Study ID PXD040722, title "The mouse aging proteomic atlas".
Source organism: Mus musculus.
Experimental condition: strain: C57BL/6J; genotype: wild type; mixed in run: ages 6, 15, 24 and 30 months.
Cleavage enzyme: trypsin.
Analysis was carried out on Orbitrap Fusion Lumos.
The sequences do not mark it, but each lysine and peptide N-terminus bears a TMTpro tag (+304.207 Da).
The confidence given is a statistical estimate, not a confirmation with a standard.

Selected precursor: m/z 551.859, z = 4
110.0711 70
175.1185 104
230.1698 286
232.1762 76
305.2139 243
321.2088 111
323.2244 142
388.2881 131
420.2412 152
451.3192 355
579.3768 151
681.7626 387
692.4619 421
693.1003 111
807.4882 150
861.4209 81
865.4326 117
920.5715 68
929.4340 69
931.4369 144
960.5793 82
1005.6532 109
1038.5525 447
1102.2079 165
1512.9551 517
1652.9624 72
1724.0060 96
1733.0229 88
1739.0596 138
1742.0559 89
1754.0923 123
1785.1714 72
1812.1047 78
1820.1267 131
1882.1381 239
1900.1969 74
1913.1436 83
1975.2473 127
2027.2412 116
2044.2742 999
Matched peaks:
tag ion 305.2139
b1+ 420.2412
y1+ 451.3192
y2+ 579.3768
y3+ 692.4619
y4+ 807.4882
y5+ 920.5715
b5+ 1512.9551
b7+ 1754.0923
y7+ 1785.1714
Best match: DKKIDLQK, almost certain
Molecular formula: C75[13C]28H178N16[15N]8O26 | Calculated mass: 2203.4046 Da